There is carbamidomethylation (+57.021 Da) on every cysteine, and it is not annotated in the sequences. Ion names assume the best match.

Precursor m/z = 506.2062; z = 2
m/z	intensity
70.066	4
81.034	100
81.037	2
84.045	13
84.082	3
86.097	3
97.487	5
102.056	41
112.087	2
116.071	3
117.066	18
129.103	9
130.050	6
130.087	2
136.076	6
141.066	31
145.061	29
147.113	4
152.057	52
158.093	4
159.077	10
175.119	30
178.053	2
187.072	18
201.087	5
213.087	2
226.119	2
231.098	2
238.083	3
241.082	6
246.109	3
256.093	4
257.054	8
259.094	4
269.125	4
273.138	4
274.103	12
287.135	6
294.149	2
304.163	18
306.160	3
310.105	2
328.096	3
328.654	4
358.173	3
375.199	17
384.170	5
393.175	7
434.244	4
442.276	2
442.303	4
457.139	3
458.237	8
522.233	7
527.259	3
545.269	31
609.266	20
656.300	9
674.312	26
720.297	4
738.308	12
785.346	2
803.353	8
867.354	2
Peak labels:
  175.119 y1 +R
  304.163 y2 +E
  375.199 y3 +A
  522.233 y4 +M[+15.9949]
  609.266 y5 +S
  738.308 y6 +E
  867.354 y7 +E
  145.061 b2 +SG
  274.103 b3 +E
  158.093 y1-NH3
  287.135 y2-NH3
  358.173 y3-NH3
  458.237 y4-CH4SO
  545.269 y5-CH4SO
  674.312 y6-CH4SO
  720.297 y6-H2O
  803.353 y7-CH4SO
  256.093 b3-H2O
  117.066 a2
  246.109 a3
  84.045 E-H2O immonium
  102.056 E immonium
  112.087 R-NH3 immonium
Candidate: SGEESM[+15.9949]AER
Probability correct: 99%
Modifications: oxidation on M6 | Calculated monoisotopic mass: 1010.3975 Da | Error: +0.4 ppm | Bond coverage: 7 of 8 | Measured neutral mass: 1010.398 Da | Order taken from the database: S1-G2

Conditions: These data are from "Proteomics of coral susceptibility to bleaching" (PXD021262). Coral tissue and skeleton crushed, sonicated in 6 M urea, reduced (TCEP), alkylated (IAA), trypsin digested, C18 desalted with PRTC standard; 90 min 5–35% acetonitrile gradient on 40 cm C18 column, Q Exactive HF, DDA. Sample details: organism: Montipora capitata; material: coral tissue and skeletal matrix. Digestion protease: trypsin. Method used for fragmentation: HCD.